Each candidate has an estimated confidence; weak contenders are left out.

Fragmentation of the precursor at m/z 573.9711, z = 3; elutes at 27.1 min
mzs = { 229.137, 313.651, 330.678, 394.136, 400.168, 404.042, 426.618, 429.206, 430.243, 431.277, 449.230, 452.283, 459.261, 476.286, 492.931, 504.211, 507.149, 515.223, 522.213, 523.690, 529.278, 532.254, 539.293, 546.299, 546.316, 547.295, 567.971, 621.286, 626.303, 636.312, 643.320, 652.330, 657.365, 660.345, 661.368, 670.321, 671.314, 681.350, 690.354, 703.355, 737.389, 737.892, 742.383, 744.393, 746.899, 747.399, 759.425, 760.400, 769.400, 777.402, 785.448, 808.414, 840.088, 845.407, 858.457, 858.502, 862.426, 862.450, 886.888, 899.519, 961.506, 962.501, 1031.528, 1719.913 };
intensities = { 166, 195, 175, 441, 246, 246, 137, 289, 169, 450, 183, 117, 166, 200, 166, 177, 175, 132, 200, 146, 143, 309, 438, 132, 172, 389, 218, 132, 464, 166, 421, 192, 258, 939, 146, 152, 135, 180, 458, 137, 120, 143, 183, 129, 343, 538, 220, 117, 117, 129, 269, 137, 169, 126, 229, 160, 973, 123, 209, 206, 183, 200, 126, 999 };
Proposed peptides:
1. NLLKYDDVVNDQRK - 99%
Chemical formula: C74H122N22O25 | Precursor error: -2.1 ppm | Backbone bonds with an ion: 9 of 13 | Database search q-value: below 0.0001 | Taxon: Caulobacter vibrioides
Ion assignments: y(5)²⁺ 330.678; y(3) 431.277; b(4)-NH3 452.283; y(4)-NH3 529.278; y(4) 546.299; p-H2O³⁺ 567.971; y(10)²⁺ 626.303; b(11)-H2O²⁺ 636.312; y(5)-NH3 643.320; y(5) 660.345; y(11)-H2O²⁺ 681.350; y(11)²⁺ 690.354; y(12)-H2O²⁺ 737.892; y(6)-NH3 742.383; y(12)²⁺ 746.899; b(6) 747.399; y(6) 759.425; b(7)-NH3 845.407; y(7) 858.502; b(7) 862.426; b(8) 961.506; b(8) iso1 962.501; p 1719.913

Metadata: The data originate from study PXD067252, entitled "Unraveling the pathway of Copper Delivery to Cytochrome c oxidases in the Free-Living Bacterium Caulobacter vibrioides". Sample: Caulobacter vibrioides NA1000. Sample details: strain: NA1000; material: whole cells. Proteolysis was carried out with trypsin. The data come from timsTOF Pro.